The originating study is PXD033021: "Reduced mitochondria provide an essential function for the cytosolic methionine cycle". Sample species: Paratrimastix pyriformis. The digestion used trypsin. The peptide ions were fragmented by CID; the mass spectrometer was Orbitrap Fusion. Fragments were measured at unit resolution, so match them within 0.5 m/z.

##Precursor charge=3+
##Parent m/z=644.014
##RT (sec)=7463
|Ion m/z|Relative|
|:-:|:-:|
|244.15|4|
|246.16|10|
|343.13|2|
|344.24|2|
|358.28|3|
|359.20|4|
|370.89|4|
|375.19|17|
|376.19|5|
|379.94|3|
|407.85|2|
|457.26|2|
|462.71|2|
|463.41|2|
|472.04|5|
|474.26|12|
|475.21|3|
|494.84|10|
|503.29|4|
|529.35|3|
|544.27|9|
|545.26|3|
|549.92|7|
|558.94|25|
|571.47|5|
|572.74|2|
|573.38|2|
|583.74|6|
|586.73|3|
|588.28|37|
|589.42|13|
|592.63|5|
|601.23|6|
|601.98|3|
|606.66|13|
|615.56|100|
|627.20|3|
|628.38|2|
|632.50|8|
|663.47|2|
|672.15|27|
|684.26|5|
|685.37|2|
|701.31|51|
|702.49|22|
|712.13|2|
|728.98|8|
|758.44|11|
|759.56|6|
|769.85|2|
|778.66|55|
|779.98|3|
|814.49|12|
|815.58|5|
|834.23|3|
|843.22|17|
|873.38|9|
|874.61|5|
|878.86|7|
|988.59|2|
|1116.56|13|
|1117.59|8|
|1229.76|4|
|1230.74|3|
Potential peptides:
1. [TMT6plex]-QWTLDDQLLNVEAR: very high, 99%
Mods: a TMT 6/10/11-plex tag on the N-terminus
Calculated monoisotopic mass: 1929.0159 Da
Matched intensity: 80%
Bonds covered: 11 of 13
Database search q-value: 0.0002
Protein match: Nuclear transport factor 2 (PAPYR_1340, A0ABQ8UTJ8)
Residues: 347-360
Measured neutral mass: 1929.020 Da
Stretches of unproven order: T3-L4, A13-R14
Marked peaks: 246.16 = y2, 375.19 = y3, 474.26 = y4, 588.28 = y5, 701.31 = y6, 814.49 = y7, 407.85 = y7^2, 529.35 = y9^2, 586.73 = y10^2, 358.28 = b1, 544.27 = b2, 758.44 = b4, 873.38 = b5, 988.59 = b6, 494.84 = b6^2, 1116.56 = b7, 558.94 = b7^2, 1229.76 = b8, 615.56 = b8^2, 672.15 = b9^2, 728.98 = b10^2, 778.66 = b11^2, 843.22 = b12^2, 457.26 = y4-NH3, 376.19 = y3 M+1, 475.21 = y4 M+1, 545.26 = b2 M+1, 589.42 = y5 M+1, 702.49 = y6 M+1, 759.56 = b4 M+1, 815.58 = y7 M+1, 1117.59 = b7 M+1, 1230.74 = b8 M+1